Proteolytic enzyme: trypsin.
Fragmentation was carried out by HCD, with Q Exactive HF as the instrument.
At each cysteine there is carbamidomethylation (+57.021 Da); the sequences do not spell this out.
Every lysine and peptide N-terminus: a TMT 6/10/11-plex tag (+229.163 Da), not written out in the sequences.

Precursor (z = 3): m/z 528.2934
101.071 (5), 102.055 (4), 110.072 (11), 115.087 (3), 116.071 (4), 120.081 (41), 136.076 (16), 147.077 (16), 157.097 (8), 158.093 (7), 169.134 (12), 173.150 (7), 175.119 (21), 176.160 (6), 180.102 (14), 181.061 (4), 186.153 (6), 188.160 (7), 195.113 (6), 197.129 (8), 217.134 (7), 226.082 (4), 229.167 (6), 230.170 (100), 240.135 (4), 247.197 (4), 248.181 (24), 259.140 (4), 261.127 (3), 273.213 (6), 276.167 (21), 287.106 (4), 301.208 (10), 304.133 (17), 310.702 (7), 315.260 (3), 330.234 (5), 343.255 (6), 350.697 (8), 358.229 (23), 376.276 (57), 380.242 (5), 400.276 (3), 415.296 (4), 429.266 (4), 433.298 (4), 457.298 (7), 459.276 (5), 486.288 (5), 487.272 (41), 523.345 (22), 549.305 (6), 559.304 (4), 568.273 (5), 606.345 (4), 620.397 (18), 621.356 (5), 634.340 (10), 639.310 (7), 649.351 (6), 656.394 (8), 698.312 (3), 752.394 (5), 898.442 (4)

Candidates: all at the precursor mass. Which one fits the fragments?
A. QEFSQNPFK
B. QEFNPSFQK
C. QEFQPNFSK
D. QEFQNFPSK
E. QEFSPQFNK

QEFSQNPFK, labeled A.

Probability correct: 0.98
Peak identities: imm Q at 101.071, imm E at 102.055, imm F at 120.081, tag ion at 230.170, y3++ at 310.702, a1 at 330.234, b1 at 358.229, y1 at 376.276, a2 at 459.276, b2 at 487.272, y2 at 523.345, a3 at 606.345, y3 at 620.397, b3 at 634.340